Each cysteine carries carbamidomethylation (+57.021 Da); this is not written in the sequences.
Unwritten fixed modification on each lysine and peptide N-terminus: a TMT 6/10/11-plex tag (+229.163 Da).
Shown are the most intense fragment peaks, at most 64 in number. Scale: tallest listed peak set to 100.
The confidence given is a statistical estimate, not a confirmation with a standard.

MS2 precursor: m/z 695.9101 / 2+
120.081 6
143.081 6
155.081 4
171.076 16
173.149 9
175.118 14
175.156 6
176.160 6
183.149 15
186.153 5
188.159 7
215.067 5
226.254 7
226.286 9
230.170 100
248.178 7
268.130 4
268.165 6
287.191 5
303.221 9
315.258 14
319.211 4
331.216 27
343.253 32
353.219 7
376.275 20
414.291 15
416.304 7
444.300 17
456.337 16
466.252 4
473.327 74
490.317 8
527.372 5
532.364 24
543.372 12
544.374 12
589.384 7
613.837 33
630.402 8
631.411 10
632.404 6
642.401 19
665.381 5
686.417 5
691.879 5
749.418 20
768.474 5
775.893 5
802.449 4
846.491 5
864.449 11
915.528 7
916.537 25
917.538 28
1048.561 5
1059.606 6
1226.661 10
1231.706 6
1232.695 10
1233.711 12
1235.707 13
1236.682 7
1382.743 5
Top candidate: LALN(+0.98)CVGGK, probability 99%
Modified residues: deamidation on N4
Bonds covered: 7 of 8
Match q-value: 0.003
Protein match: Enoyl-[acyl-carrier-protein] reductase, mitochondrial (MECR, Q9BV79)
Position in protein: 259-267
Residues the ladder does not order: none
Peaks accounted for:
  230.170 cleaved tag
  343.253 b_1
  376.275 y_1
  749.418 y_5
  642.401 b_4
  414.291 b_2
  315.258 a_1
  864.449 y_6
  490.317 y_3
  589.384 y_4
  527.372 b_3
  1048.561 y_8

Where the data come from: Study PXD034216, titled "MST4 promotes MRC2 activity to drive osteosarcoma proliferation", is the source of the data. The specimen is from Homo sapiens. Conditions of this sample: strain: SaOS-2; material: osteosarcoma cells; tmt mix: MST4 overexpression and empty vector control, three replicates each. Protein cleavage by trypsin. Peptides were fragmented with HCD and the spectra were recorded on Orbitrap Fusion.